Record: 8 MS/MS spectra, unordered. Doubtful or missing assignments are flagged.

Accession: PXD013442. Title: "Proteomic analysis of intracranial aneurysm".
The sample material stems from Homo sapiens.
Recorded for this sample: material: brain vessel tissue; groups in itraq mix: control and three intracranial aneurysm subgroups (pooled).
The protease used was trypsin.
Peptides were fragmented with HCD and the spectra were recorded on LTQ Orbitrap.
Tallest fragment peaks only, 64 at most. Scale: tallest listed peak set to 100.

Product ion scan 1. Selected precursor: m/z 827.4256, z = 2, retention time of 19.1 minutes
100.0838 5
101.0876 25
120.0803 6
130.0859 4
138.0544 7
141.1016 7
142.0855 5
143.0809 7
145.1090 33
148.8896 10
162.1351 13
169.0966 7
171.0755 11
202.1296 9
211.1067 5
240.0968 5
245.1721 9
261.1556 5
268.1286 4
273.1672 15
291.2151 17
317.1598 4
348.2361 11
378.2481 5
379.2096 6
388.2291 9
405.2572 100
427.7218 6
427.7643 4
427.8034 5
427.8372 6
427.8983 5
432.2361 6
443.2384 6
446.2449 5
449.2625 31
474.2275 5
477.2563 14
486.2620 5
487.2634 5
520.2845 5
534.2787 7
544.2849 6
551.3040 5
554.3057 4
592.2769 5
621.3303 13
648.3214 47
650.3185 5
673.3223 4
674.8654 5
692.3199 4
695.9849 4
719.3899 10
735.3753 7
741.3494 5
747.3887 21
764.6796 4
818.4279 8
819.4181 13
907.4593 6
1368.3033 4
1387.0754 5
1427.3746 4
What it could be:
  [iTRAQ4plex]-QGFGNVATNTD[Carbamidomethyl]GK[iTRAQ4plex]: 25%
Peaks accounted for: 291.2151 [y(1)] | 348.2361 [y(2)] | 520.2845 [y(3)] | 621.3303 [y(4)] | 735.3753 [y(5)] | 907.4593 [y(7)] | 273.1672 [b(1)] | 477.2563 [b(3)] | 534.2787 [b(4)] | 648.3214 [b(5)] | 747.3887 [b(6)] | 818.4279 [b(7)] | 245.1721 [a(1)] | 449.2625 [a(3)] | 719.3899 [a(6)] | 120.0803 [imm F] | 145.1090 [whole tag]

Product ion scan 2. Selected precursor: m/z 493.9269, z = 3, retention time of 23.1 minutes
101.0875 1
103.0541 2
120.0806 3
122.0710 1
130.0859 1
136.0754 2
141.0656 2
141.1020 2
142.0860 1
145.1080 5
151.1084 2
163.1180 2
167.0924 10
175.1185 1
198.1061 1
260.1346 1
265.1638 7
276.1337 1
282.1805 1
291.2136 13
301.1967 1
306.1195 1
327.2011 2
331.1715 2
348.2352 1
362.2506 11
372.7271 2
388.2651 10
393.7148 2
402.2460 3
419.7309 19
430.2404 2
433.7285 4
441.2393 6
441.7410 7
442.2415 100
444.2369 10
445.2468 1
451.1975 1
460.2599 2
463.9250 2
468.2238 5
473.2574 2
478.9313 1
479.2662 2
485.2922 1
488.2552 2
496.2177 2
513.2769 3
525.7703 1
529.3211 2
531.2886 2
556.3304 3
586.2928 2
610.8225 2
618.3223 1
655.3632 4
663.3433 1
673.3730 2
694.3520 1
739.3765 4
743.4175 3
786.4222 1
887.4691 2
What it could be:
  [iTRAQ4plex]-DAVTYTEH[Carbamidomethyl]AK[iTRAQ4plex]: 75%
Peaks accounted for: 291.2136 [y(1)] | 362.2506 [y(2)] | 556.3304 [y(3)] | 786.4222 [y(5)] | 393.7148 [y(5)^2] | 525.7703 [y(7)^2] | 610.8225 [y(9)^2] | 260.1346 [b(1)] | 331.1715 [b(2)] | 430.2404 [b(3)] | 531.2886 [b(4)] | 694.3520 [b(5)] | 513.2769 [b(4)-18] | 402.2460 [a(3)] | 488.2552 [p-17^3] | 136.0754 [imm Y] | 145.1080 [whole tag]

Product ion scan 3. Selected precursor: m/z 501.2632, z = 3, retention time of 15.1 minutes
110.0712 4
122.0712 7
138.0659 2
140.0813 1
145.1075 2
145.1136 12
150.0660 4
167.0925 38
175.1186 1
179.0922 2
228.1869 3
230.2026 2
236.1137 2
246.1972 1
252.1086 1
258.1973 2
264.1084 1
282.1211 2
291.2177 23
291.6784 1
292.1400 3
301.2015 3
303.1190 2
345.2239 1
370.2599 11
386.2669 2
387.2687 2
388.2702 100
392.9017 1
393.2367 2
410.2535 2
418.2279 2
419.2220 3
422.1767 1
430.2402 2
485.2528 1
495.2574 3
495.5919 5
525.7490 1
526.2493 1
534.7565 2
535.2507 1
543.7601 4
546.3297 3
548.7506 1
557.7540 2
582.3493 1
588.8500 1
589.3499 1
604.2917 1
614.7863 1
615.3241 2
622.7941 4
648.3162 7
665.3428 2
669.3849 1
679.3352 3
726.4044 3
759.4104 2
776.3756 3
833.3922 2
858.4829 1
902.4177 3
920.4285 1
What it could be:
  [iTRAQ4plex]-LC[Carbamidomethyl]TEQGSH[Carbamidomethyl]PK[iTRAQ4plex]: 90%
Elemental formula: C57[13C]6H104N18[15N]2O20S
Backbone bonds with an ion: 8 of 9
Order not fixed by the main ion series: T3-E4
Peaks accounted for: 291.2177 [y(1)] | 388.2702 [y(2)] | 582.3493 [y(3)] | 291.6784 [y(3)^2] | 669.3849 [y(4)] | 726.4044 [y(5)] | 622.7941 [y(9)^2] | 258.1973 [b(1)] | 418.2279 [b(2)] | 648.3162 [b(4)] | 776.3756 [b(5)] | 833.3922 [b(6)] | 920.4285 [b(7)] | 557.7540 [b(8)^2] | 370.2599 [y(2)-18] | 419.2220 [y(6)-17^2] | 902.4177 [b(7)-18] | 548.7506 [b(8)-18^2] | 230.2026 [a(1)] | 495.2574 [p-18^3] | 495.5919 [p-17^3] | 264.1084 [internal SH[Carbamidomethyl]-18] | 282.1211 [internal SH[Carbamidomethyl]] | 292.1400 [internal H[Carbamidomethyl]P] | 110.0712 [imm H]

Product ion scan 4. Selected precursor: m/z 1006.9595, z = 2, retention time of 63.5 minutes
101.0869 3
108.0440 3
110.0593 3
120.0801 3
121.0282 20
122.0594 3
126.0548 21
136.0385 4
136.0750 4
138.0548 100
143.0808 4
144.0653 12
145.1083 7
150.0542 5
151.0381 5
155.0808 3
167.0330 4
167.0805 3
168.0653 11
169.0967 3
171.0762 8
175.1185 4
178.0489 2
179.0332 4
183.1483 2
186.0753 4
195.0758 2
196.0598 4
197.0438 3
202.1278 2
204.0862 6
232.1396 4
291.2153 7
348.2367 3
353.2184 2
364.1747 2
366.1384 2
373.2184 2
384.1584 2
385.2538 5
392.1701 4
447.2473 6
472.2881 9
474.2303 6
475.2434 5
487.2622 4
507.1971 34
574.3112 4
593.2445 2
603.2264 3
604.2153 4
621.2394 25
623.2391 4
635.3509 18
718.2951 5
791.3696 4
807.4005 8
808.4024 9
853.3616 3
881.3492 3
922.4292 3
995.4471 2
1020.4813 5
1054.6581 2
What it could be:
  [iTRAQ4plex]-SC[Carbamidomethyl]DNPYIPN[Deamidated]GDYSPLR: 90%
Elemental formula: C84[13C]3H129N22[15N]O30S
Backbone bonds with an ion: 12 of 15
Order not fixed by the main ion series: I7-P8, G10-D11, P14-L15
Peaks accounted for: 175.1185 [y(1)] | 385.2538 [y(3)] | 472.2881 [y(4)] | 635.3509 [y(5)] | 807.4005 [y(7)] | 922.4292 [y(8)] | 232.1396 [b(1)] | 392.1701 [b(2)] | 507.1971 [b(3)] | 621.2394 [b(4)] | 718.2951 [b(5)] | 881.3492 [b(6)] | 603.2264 [b(4)-18] | 604.2153 [b(4)-17] | 364.1747 [a(2)] | 593.2445 [a(4)] | 853.3616 [a(6)] | 136.0750 [imm Y] | 145.1083 [whole tag]

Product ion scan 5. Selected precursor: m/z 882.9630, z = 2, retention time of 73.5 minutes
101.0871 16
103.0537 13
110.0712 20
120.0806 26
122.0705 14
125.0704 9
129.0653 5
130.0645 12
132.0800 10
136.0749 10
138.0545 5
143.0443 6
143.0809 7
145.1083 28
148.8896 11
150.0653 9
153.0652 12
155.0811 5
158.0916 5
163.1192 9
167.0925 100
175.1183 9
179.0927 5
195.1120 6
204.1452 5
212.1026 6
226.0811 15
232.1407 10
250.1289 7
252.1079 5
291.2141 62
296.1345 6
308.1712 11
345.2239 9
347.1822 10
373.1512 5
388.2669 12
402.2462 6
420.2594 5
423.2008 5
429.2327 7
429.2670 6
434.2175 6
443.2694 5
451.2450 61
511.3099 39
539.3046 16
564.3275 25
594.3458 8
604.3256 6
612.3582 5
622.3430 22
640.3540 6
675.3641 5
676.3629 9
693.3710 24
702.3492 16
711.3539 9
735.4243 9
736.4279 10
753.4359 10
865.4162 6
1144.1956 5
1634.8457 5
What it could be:
  [iTRAQ4plex]-SLH[Carbamidomethyl]TLFGDELC[Carbamidomethyl]K[iTRAQ4plex]: 75%
Peaks accounted for: 291.2141 [y(1)] | 451.2450 [y(2)] | 564.3275 [y(3)] | 693.3710 [y(4)] | 865.4162 [y(6)] | 232.1407 [b(1)] | 345.2239 [b(2)] | 539.3046 [b(3)] | 640.3540 [b(4)] | 753.4359 [b(5)] | 434.2175 [y(2)-17] | 675.3641 [y(4)-18] | 622.3430 [b(4)-18] | 735.4243 [b(5)-18] | 204.1452 [a(1)] | 511.3099 [a(3)] | 612.3582 [a(4)] | 296.1345 [internal H[Carbamidomethyl]T] | 308.1712 [internal LH[Carbamidomethyl]] | 110.0712 [imm H] | 120.0806 [imm F] | 145.1083 [whole tag]

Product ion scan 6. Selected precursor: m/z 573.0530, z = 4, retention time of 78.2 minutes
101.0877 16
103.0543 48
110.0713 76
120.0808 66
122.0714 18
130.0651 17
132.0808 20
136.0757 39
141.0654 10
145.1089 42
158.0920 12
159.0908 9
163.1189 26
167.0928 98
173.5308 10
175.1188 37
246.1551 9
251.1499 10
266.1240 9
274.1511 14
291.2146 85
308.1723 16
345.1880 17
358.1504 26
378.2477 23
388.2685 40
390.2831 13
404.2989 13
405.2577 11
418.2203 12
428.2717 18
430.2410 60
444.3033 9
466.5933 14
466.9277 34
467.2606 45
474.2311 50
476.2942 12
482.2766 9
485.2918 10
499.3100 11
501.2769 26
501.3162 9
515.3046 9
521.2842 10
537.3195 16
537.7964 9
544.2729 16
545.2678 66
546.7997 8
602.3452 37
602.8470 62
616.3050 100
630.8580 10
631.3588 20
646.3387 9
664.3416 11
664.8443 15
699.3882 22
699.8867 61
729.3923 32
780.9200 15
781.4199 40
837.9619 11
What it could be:
  [iTRAQ4plex]-EAEAAIYH[Carbamidomethyl]LQLFEELRR: 70%
Peaks accounted for: 175.1188 [y(1)] | 444.3033 [y(3)] | 602.3452 [y(9)^2] | 699.3882 [y(10)^2] | 466.5933 [y(10)^3] | 780.9200 [y(11)^2] | 274.1511 [b(1)] | 345.1880 [b(2)] | 474.2311 [b(3)] | 545.2678 [b(4)] | 616.3050 [b(5)] | 729.3923 [b(6)] | 664.3416 [b(10)^2] | 158.0920 [y(1)-17] | 246.1551 [a(1)] | 110.0713 [imm H] | 120.0808 [imm F] | 136.0757 [imm Y] | 145.1089 [whole tag] | 664.8443 [b(10)^2 M+1]

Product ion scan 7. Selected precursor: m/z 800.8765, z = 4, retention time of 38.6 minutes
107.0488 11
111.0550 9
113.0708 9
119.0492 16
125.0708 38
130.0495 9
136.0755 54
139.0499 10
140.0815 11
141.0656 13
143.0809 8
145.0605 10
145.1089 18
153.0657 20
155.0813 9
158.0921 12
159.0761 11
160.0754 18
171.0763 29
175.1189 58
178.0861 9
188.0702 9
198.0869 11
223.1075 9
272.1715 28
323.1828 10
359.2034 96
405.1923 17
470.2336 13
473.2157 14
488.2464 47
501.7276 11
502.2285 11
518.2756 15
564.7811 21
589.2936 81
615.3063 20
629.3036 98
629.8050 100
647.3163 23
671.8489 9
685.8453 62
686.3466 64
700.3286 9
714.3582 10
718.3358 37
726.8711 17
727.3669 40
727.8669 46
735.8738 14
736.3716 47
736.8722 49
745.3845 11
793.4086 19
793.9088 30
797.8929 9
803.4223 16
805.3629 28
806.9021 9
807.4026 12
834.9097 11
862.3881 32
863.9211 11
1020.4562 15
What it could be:
  [iTRAQ4plex]-MELERPGGNEITR[Deamidated]GGSTSYGTGSETESPR: 60%
  [iTRAQ4plex]-MELERPGGNEITRGGSTSYGTGSETESPR with an M+1 precursor: 30%
Peaks accounted for, assuming the first: 175.1189 [y(1)] | 272.1715 [y(2)] | 359.2034 [y(3)] | 488.2464 [y(4)] | 589.2936 [y(5)] | 718.3358 [y(6)] | 805.3629 [y(7)] | 862.3881 [y(8)] | 1020.4562 [y(10)] | 405.1923 [b(2)] | 518.2756 [b(3)] | 647.3163 [b(4)] | 803.4223 [b(5)] | 564.7811 [b(9)^2] | 629.3036 [b(10)^2] | 685.8453 [b(11)^2] | 736.3716 [b(12)^2] | 158.0921 [y(1)-17] | 470.2336 [y(4)-18] | 700.3286 [y(6)-18] | 473.2157 [y(9)-18^2] | 501.7276 [y(10)-18^2] | 727.3669 [b(12)-18^2] | 834.9097 [b(14)-17^2] | 141.0656 [internal GT-18] | 145.0605 [internal GS] | 155.0813 [internal PG] | 159.0761 [internal GT] | 136.0755 [imm Y] | 145.1089 [whole tag] | 502.2285 [y(10)-18^2 M+1] | 629.8050 [b(10)^2 M+1] | 686.3466 [b(11)^2 M+1] | 727.8669 [b(12)-18^2 M+1] | 736.8722 [b(12)^2 M+1]

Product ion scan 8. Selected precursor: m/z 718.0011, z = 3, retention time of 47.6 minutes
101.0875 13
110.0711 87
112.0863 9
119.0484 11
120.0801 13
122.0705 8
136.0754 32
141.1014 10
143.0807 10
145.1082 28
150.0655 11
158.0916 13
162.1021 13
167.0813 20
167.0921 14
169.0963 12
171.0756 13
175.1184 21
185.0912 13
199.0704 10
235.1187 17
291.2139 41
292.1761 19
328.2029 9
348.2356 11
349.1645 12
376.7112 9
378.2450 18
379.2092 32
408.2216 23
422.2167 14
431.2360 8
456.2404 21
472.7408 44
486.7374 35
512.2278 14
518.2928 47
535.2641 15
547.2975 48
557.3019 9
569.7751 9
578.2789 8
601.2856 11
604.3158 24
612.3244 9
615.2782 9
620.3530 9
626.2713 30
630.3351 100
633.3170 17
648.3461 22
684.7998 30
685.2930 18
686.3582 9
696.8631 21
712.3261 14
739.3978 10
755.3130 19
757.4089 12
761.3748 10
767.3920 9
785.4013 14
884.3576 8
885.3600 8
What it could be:
  [iTRAQ4plex]-FSPATHPSEGLEENYC[Propionamide]R: 90%
Elemental formula: C90[13C]3H138N25[15N]O31S
Backbone bonds with an ion: 12 of 16
Order not fixed by the main ion series: P3-A4, P7-G10
Peaks accounted for: 175.1184 [y(1)] | 349.1645 [y(2)] | 512.2278 [y(3)] | 626.2713 [y(4)] | 755.3130 [y(5)] | 884.3576 [y(6)] | 292.1761 [b(1)] | 379.2092 [b(2)] | 547.2975 [b(4)] | 648.3461 [b(5)] | 785.4013 [b(6)] | 578.2789 [b(10)^2] | 158.0916 [y(1)-17] | 630.3351 [b(5)-18] | 767.3920 [b(6)-18] | 620.3530 [a(5)] | 757.4089 [a(6)] | 712.3261 [p-17^3] | 141.1014 [internal PA-28] | 167.0813 [internal SP-18] | 169.0963 [internal PA] | 185.0912 [internal SP] | 235.1187 [internal HP] | 110.0711 [imm H] | 112.0863 [imm R-17] | 120.0801 [imm F] | 136.0754 [imm Y] | 145.1082 [whole tag] | 885.3600 [y(6) M+1]